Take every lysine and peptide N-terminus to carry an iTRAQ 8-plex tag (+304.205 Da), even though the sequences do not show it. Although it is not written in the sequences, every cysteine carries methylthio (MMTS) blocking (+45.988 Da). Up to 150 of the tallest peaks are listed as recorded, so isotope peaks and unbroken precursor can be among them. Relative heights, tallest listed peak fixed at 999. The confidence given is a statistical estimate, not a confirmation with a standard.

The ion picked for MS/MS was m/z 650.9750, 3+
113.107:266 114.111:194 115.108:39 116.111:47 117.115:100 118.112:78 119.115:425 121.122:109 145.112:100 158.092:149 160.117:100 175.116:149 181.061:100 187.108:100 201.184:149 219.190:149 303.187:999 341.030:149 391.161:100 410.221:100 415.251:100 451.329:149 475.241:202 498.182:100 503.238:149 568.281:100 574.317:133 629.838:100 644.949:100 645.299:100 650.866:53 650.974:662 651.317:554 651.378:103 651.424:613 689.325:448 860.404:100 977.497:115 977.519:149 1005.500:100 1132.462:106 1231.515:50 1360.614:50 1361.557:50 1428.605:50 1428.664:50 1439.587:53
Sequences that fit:
1. REGGDGEEQDVGDAGR | probable, 90%
Formula: C69[13C]7H123N26[15N]O33
Theoretical neutral mass: 1949.8982 Da
Precursor mass error: +2.6 ppm
Matched intensity: 40%
Bonds covered: 6 of 15
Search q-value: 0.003
Protein match: Leucine-rich repeat-containing protein 47 (LRRC47, Q8N1G4)
Protein's organism: Homo sapiens
Order not fixed by the main ion series: R1-E2, G3-D5, G6-E7, E8-Q9, D10-A14
Ion assignments:
113.107	reporter ion
114.111	reporter ion
115.108	reporter ion
116.111	reporter ion
117.115	reporter ion
118.112	reporter ion
119.115	reporter ion
121.122	reporter ion
158.092	y1-NH3
175.116	y1
410.221	b5^2+
645.299	parent-NH3^3+
650.974	parent^3+
689.325	y7
860.404	b14^2+
977.497	a7
1005.500	b7
1360.614	b10-NH3
1361.557	y14

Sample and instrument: Species sampled: Homo sapiens. Experimental condition: strain: Calu-3; material: cells. The proteins were cleaved with trypsin. Analysis was carried out on TripleTOF 5600.